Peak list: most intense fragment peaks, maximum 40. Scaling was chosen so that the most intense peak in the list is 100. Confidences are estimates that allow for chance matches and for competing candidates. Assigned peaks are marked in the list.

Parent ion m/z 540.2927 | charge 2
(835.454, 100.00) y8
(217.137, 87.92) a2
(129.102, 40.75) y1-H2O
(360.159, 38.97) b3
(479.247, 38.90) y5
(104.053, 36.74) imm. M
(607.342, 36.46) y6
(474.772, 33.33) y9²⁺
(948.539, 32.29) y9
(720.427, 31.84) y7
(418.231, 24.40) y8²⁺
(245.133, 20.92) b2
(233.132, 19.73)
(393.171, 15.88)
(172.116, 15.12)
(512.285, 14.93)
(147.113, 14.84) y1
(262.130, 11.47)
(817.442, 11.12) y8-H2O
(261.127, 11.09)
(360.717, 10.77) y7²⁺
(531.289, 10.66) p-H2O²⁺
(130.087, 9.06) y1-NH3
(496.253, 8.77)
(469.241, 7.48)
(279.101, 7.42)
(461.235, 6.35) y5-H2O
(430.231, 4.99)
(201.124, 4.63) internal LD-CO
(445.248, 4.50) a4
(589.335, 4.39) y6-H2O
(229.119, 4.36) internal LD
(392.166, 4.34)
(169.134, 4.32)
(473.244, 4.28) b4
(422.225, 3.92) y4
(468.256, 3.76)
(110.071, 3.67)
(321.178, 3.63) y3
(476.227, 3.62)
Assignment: MLDLKGTSSK, confident
Formula: C45H82N12O16S
Mass error: +1.5 ppm
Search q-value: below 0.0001
Protein: Conserved hypothetical archaeal protein (MMP0311, Q6M0G0)
Taxon: Methanococcus maripaludis
Neutral mass: 1078.571 Da

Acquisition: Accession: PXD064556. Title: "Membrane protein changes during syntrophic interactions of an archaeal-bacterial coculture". Species listed for the study: Nitratidesulfovibrio vulgaris str. Hildenborough and Methanococcus maripaludis S2. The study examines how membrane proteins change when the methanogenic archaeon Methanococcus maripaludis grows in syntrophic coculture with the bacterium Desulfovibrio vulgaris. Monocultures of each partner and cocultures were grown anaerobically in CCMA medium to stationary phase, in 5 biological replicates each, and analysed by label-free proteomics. Protease used: trypsin. Fragmentation was carried out by HCD, with Orbitrap Exploris 480 as the instrument.